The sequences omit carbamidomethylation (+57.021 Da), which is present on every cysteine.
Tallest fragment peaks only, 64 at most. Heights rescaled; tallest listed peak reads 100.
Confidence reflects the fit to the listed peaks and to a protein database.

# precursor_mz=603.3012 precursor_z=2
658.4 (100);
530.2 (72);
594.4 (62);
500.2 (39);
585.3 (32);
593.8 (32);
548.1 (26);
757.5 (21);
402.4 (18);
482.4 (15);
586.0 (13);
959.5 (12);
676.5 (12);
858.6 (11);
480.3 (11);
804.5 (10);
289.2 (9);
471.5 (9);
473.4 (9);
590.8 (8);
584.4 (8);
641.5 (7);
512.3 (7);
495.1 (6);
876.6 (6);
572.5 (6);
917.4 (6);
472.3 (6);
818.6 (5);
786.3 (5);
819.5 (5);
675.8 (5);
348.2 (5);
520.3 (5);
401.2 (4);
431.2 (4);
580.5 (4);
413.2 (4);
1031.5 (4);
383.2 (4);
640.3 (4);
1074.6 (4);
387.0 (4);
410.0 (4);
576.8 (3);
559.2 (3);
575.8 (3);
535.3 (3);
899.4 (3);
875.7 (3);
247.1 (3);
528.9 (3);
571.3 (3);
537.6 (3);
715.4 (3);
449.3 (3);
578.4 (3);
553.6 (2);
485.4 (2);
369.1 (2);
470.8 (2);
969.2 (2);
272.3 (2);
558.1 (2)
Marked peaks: 289.2 (y2 +NR), 402.4 (y3 +L), 473.4 (y4 +A), 530.2 (y5 +G), 658.4 (y6 +Q), 757.5 (y7 +V), 858.6 (y8 +T), 959.5 (y9 +T), 480.3 (y9++), 1074.6 (y10 +D), 247.1 (b2 +MD), 348.2 (b3 +T), 449.3 (b4 +T), 676.5 (b6 +VQ), 804.5 (b8 +GA), 917.4 (b9 +L), 1031.5 (b10 +N), 272.3 (y2-NH3), 641.5 (y6-NH3), 471.5 (y9-H2O++), 431.2 (b4-H2O), 715.4 (b7-H2O), 786.3 (b8-H2O), 899.4 (b9-H2O), 520.3 (a5), 594.4 (precursor-H2O++)
Possible identities:
1) MDTTVQGALNR: 99%
Calculated mass: 1204.5870 Da | Precursor error: +0.7 ppm | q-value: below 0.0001 | Observed mass: 1204.588 Da

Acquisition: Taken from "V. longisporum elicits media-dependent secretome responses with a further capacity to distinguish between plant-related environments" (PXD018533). Organism of origin: Verticillium longisporum. Conditions of this sample: strain: Vl43; material: culture supernatant (exoproteome); medium: simulated xylem medium; time: 4 days in test medium after 4 days pre-culture. Proteins were cut into peptides with trypsin. Instrument: LTQ Orbitrap Velos, CID. Fragments were measured at unit resolution, so match them within 0.5 m/z.